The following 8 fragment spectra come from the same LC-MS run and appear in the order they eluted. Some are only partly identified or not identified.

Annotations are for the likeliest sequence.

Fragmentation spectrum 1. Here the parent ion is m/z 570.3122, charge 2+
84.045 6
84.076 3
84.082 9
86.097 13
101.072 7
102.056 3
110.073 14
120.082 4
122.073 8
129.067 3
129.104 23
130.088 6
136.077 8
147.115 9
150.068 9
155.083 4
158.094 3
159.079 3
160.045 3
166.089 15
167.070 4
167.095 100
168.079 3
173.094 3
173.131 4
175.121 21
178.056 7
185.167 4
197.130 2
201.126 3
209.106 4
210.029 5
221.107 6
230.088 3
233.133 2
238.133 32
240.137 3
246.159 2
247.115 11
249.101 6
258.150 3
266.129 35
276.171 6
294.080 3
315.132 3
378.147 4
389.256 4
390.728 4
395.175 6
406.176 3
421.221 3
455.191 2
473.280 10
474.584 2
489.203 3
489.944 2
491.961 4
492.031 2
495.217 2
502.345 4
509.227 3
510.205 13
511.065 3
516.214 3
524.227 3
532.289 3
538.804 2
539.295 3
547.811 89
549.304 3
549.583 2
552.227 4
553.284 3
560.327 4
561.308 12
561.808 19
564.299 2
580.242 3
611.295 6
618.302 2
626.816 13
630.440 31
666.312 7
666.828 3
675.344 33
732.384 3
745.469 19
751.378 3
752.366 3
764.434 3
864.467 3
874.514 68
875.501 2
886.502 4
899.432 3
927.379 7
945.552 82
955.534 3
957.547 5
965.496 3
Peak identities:
y1 +K: 147.115
y3 +NK: 389.256
y6 +KLD: 745.469
y7 +E: 874.514
b2 +AH[+57.0215]: 266.129
b3 +E: 395.175
b6 +KLD: 751.378
y1-H2O: 129.104
y1-NH3: 130.088
a2: 238.133
prec-NH3²⁺: 561.808
Imm-E-H2O: 84.045
Imm-K-NH3: 84.082
Imm-L/I: 86.097
Imm-E: 102.056
Imm-H: 110.073
Assignment: AH[+57.0215]EKLDNKK
Probability correct: 50%
Also possible: [+57.0215]-AHEKLDNKK [35%]
The peaks do not settle the modification site.
Neutral mass: 1138.610 Da

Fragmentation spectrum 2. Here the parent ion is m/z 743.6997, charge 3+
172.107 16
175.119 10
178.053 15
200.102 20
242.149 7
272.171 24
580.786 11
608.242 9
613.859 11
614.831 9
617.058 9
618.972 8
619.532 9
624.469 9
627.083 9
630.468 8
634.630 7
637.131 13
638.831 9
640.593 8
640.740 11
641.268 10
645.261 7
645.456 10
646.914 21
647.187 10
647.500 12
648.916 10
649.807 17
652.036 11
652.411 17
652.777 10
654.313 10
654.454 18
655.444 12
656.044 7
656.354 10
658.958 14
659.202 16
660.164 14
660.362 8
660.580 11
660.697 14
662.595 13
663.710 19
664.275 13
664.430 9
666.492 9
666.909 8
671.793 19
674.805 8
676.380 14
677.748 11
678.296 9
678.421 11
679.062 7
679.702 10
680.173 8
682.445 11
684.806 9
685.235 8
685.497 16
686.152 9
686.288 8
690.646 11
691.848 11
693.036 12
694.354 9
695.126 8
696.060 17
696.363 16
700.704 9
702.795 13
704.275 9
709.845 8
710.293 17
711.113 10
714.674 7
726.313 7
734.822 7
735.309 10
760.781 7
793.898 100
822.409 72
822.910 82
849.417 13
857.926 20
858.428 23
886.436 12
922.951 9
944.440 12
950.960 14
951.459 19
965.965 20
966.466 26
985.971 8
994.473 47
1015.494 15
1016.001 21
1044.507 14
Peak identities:
y1 +R: 175.119
y2 +P: 272.171
y13²⁺: 709.845
y15²⁺ +PQ: 822.409
y17²⁺ +EQ: 950.960
y18²⁺ +S: 994.473
b3 +AAV: 242.149
b18²⁺: 886.436
y18-NH3²⁺: 985.971
y15²⁺+i: 822.910
y17²⁺+i: 951.459
Assignment: AAVSEQPQTTGGSQATTRE[+57.0215]PR
Probability correct: 25%
Also possible: AAVSE[+57.0215]QPQTTGGSQATTREPR [10%]
The peaks do not settle the modification site.
Neutral mass: 2228.077 Da

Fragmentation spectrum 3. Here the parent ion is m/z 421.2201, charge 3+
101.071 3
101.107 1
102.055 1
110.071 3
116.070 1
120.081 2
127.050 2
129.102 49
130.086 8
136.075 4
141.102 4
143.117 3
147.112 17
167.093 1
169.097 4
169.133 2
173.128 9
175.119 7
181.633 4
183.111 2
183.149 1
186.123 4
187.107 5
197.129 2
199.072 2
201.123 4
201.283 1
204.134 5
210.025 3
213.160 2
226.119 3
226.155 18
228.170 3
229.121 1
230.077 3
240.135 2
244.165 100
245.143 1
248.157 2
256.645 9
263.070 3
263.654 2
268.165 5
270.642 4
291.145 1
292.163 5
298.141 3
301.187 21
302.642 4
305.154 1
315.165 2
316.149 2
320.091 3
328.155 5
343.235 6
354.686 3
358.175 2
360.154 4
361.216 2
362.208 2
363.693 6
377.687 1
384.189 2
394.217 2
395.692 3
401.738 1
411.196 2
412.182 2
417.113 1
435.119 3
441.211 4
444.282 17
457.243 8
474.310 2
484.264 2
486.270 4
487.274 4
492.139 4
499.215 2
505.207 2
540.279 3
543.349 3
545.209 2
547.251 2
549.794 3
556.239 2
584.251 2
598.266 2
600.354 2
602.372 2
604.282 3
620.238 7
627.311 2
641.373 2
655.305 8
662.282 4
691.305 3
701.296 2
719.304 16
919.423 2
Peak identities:
y1 +K: 147.112
y2 +P: 244.165
y3 +V: 343.235
y4 +T: 444.282
y5 +V: 543.349
b4: 457.243
b4²⁺: 229.121
b5 +M[+15.9949]: 604.282
b5²⁺: 302.642
b6 +D: 719.304
b6²⁺: 360.154
b8 +VT: 919.423
y1-NH3: 130.086
y2-H2O: 226.155
b2-NH3: 268.165
b5-CH4SO: 540.279
b6-CH4SO: 655.305
b6-H2O: 701.296
a1: 129.102
a6: 691.305
int(VP-CO): 169.133
int(VT-CO): 173.128
int(VT-H2O): 183.111
int(KG): 186.123
int(VP): 197.129
int(VT): 201.123
int(DM[+15.9949]): 263.070
int(DVT-H2O): 298.141
int(DVT): 316.149
int(GDM[+15.9949]): 320.091
int(GDM[+15.9949]D): 435.119
Imm-K: 101.107
Assignment: [+57.0215]-VKGDM[+15.9949]DVTVPK
Probability correct: 50%
Also possible: VKGD[+57.0215]M[+15.9949]DVTVPK [15%]
The peaks do not settle the modification site.
Neutral mass: 1260.638 Da

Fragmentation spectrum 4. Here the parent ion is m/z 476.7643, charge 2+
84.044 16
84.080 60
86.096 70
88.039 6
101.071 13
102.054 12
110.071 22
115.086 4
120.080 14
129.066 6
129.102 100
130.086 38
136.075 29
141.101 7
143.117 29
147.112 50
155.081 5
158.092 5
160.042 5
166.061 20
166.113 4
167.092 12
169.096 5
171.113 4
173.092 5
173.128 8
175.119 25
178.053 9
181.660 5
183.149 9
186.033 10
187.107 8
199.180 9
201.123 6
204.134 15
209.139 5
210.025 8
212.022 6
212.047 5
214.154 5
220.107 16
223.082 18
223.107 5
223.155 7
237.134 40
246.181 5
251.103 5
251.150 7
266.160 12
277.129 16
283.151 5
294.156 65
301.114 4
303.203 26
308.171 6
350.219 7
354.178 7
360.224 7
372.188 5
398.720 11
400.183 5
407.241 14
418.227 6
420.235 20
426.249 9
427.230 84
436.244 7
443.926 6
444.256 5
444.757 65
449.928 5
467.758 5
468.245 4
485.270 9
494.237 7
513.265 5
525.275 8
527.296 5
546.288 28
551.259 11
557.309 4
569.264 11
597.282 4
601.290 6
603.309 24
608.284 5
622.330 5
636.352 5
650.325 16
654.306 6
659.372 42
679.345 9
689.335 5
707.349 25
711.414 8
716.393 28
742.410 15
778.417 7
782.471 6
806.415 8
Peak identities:
y1 +K: 147.112
y2 +V: 246.181
y3 +G: 303.203
y4 +D: 418.227
y6 +GA: 546.288
y7 +I: 659.372
y8²⁺ +H[+57.0215]: 427.230
b2 +VH[+57.0215]: 294.156
b3 +I: 407.241
b6 +GAD: 650.325
b7 +G: 707.349
b7²⁺: 354.178
b8 +V: 806.415
y1-H2O: 129.102
y1-NH3: 130.086
b7-H2O: 689.335
a2: 266.160
a6: 622.330
a8: 778.417
prec-H2O²⁺: 467.758
prec-NH3²⁺: 468.245
int(GADG): 301.114
Imm-K-NH3: 84.080
Imm-L/I: 86.096
Imm-D: 88.039
Imm-H: 110.071
Assignment: VH[+57.0215]IGADGVK
Probability correct: 50%
Also possible: VHIGAD[+57.0215]GVK [10%]; [+57.0215]-VHIGADGVK [10%]
The peaks do not settle the modification site.
Neutral mass: 951.514 Da

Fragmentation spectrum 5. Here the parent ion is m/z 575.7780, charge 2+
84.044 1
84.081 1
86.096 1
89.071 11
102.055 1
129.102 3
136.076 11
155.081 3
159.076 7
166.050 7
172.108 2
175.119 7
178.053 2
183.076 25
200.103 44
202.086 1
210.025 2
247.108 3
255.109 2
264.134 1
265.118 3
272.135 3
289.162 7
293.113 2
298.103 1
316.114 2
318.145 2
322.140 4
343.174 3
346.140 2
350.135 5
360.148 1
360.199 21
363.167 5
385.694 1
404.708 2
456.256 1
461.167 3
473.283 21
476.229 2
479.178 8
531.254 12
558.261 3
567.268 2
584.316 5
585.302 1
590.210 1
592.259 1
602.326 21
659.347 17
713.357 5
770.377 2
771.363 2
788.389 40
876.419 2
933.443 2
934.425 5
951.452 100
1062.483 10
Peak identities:
y1 +R: 175.119
y2 +N: 289.162
y3 +A: 360.199
y4 +I: 473.283
y5 +E: 602.326
y6 +E[+57.0215]: 788.389
y7 +Y: 951.452
y7²⁺: 476.229
b2 +AQ: 200.103
b3 +Y: 363.167
y2-NH3: 272.135
y3-NH3: 343.174
y4-NH3: 456.256
y5-H2O: 584.316
y5-NH3: 585.302
y6-H2O: 770.377
y6-NH3: 771.363
y6-H2O²⁺: 385.694
y7-H2O: 933.443
y7-NH3: 934.425
y8-NH3: 1062.483
y8-H2O²⁺: 531.254
b2-NH3: 183.076
b3-NH3: 346.140
a2: 172.108
prec-NH3²⁺: 567.268
int(E[+57.0215]E-H2O): 298.103
int(E[+57.0215]E): 316.114
int(YE[+57.0215]-CO): 322.140
int(YE[+57.0215]): 350.135
int(YE[+57.0215]E-H2O): 461.167
int(YE[+57.0215]E): 479.178
int(YE[+57.0215]EI): 592.259
Imm-E-H2O: 84.044
Imm-L/I: 86.096
Imm-E: 102.055
Imm-Y: 136.076
Assignment: AQYE[+57.0215]EIANR
Probability correct: 75%
Neutral mass: 1149.541 Da

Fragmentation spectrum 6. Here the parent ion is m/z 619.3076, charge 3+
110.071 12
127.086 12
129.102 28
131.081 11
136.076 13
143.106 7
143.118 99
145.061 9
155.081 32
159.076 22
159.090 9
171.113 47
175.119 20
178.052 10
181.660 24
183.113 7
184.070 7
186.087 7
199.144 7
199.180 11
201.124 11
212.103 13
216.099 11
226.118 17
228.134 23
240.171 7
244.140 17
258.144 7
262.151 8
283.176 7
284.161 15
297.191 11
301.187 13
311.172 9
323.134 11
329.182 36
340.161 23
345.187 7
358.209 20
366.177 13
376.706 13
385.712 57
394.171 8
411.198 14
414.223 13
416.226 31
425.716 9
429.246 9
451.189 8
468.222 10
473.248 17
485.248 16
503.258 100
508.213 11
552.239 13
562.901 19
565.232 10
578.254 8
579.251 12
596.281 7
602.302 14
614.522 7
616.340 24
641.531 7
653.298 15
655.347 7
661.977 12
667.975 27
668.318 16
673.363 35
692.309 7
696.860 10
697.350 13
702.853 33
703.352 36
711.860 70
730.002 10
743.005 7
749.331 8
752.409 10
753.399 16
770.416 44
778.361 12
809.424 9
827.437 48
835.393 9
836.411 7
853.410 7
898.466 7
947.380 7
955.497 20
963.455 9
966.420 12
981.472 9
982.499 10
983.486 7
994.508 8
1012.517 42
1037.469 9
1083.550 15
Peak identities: nothing assigned
Assignment: no peptide assigned
Neutral mass: 1854.901 Da

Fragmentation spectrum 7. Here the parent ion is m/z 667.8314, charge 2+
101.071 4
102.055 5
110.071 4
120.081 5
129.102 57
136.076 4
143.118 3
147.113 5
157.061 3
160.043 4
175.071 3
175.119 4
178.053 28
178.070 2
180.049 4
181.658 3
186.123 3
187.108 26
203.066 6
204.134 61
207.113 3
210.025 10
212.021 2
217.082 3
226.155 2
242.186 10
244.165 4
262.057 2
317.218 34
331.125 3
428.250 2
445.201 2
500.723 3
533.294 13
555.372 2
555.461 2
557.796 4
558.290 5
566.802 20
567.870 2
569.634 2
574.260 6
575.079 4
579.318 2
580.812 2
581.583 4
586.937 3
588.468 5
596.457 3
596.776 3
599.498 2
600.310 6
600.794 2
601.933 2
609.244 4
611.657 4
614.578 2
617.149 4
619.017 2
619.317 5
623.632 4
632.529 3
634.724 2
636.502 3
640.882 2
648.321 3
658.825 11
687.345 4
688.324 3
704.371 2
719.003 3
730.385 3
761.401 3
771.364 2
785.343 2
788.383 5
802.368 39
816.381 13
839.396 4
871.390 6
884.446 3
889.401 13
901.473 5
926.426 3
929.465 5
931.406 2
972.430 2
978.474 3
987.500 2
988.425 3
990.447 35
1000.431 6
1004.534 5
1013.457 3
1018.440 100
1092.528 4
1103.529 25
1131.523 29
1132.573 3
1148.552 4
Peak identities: nothing assigned
Assignment: unassigned
Neutral mass: 1333.648 Da

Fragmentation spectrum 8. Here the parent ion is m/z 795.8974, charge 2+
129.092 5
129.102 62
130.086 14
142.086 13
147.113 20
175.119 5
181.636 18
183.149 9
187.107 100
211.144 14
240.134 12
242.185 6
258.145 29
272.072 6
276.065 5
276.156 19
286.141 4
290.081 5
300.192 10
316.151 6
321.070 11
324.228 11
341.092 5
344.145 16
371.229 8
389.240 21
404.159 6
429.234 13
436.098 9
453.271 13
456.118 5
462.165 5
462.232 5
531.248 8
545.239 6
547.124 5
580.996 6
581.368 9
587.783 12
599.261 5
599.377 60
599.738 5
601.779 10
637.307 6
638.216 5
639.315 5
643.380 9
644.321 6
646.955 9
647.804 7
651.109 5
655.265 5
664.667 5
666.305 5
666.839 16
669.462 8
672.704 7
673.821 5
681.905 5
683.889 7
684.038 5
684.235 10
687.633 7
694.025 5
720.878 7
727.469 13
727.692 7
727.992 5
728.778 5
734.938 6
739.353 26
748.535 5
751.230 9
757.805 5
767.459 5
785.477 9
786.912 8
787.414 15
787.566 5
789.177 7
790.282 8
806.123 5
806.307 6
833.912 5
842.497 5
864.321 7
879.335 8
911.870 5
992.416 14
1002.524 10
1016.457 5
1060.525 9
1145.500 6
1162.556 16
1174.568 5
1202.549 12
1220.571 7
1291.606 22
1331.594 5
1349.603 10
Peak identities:
y1 +K: 147.113
y2 +E: 276.156
y3 +L: 389.240
y5 +PL: 599.377
y6 +K: 727.469
y7 +D: 842.497
y8 +C[+57.0215]: 1002.524
y9 +C[+57.0215]: 1162.556
y10 +E: 1291.606
y11²⁺ +K[+58.0055]: 739.353
b2 +LK[+58.0055]: 300.192
b3 +E: 429.234
b6 +C[+57.0215]C[+57.0215]D: 864.321
b7 +K: 992.416
b8²⁺ +P: 545.239
b9 +L: 1202.549
b9²⁺: 601.779
y1-H2O: 129.102
y1-NH3: 130.086
y2-H2O: 258.145
y3-H2O: 371.229
y5-H2O: 581.368
int(PLL): 324.228
int(C[+57.0215]DK): 404.159
int(C[+57.0215]C[+57.0215]D): 436.098
int(PLLE): 453.271
Assignment: LK[+58.0055]EC[+57.0215]C[+57.0215]DKPLLEK
Probability correct: 65%
Neutral mass: 1589.780 Da

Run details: The analysed material came from Mus musculus. Recorded for this sample: material: keratinocytes; genotype: Cre-inducible TurboID-MAP3K1 transgenic. The protease here was trypsin. Spectra from Orbitrap Eclipse, fragmentation method HCD.